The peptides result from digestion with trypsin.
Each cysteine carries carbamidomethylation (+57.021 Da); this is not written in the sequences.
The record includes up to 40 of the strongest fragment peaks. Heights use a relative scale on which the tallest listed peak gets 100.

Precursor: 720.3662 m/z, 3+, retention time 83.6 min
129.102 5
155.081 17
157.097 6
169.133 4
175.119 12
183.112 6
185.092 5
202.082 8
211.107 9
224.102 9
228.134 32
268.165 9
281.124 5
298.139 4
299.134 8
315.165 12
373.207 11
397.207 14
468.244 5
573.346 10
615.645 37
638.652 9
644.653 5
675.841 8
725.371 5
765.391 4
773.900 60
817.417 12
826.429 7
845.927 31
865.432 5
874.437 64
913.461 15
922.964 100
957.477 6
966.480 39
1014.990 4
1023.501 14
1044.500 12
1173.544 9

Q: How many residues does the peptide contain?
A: Residues: 20.

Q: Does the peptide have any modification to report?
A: None to report.

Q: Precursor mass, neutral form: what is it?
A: 2158.077 Da [(m/z − 1.00728) × 3].

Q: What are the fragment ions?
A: 155.081: int. PG | 157.097: int. SP-CO | 175.119: y1 | 185.092: int. SP | 202.082: int. NS | 211.107: b2-NH3 | 228.134: b2 | 281.124: int. NSP-H2O | 298.139: b3-NH3 | 299.134: int. NSP | 315.165: b3 | 573.346: y4 | 615.645: y17^3 | 644.653: y18^3 | 675.841: y11^2 | 725.371: y12^2 | 765.391: y13-NH3^2 | 773.900: y13^2 | 817.417: y14^2 | 845.927: y15^2 | 865.432: y16-H2O^2 | 874.437: y16^2 | 922.964: y17^2 | 957.477: y18-H2O^2 | 966.480: y18^2 | 1014.990: y19-NH3^2 | 1023.501: y19^2

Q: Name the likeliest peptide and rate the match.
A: INSPGGSPVQSGYINDEIRR
Match confidence: 0.99